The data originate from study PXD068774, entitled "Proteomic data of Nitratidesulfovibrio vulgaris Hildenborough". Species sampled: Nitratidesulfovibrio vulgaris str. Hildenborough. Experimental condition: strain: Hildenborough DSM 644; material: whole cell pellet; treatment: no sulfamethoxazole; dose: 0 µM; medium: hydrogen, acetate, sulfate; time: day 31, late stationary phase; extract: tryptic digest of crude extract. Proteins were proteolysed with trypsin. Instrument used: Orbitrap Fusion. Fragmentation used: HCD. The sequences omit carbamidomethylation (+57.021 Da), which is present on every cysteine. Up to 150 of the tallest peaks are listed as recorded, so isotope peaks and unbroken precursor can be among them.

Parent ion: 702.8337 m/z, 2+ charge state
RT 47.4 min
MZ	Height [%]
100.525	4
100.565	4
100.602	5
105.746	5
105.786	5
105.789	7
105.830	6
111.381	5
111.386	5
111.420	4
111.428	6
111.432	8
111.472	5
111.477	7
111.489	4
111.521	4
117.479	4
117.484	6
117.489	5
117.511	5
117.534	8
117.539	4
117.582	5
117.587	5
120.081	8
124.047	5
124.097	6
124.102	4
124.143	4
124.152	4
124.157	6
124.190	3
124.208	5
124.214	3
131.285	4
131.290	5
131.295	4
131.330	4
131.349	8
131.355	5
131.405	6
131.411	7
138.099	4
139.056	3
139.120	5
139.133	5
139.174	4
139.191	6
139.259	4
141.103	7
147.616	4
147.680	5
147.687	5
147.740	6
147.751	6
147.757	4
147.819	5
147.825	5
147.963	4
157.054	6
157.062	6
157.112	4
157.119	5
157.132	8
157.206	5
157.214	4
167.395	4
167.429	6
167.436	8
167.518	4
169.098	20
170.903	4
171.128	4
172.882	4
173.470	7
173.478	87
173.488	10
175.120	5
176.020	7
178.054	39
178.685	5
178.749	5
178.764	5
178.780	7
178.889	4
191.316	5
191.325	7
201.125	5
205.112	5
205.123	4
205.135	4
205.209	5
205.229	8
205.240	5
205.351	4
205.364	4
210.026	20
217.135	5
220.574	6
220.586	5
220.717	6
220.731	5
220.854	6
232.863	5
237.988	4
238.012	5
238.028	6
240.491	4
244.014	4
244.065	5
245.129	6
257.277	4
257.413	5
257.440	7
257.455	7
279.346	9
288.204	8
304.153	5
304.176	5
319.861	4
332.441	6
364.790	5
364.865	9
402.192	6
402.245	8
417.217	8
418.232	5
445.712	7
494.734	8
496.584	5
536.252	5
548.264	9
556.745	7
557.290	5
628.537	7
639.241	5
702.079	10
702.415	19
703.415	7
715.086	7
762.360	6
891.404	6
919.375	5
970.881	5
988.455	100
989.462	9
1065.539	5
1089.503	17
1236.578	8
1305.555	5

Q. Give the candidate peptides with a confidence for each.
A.
- APFTPEVDGNMAR 99%

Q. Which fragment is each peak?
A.
* 988.455 = y9
* 169.098 = b2
* 1089.503 = y10
* 989.462 = y9 isotope
* 548.264 = y5
* 120.081 = immonium F
* 417.217 = b4
* 494.734 = y9 2+
* 1236.578 = y11
* 141.103 = a2
* 762.360 = y7
* 891.404 = y8
* 175.120 = y1
* 536.252 = y10-H2O 2+

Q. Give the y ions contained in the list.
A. y1, y5, y7, y8, y9, y10 and y11.

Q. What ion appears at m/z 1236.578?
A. The annotation at m/z 1236.578 is y11, which stands for the last 11 residues (FTPEVDGNMAR), charge 1+.

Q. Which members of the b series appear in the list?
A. b2 and b4.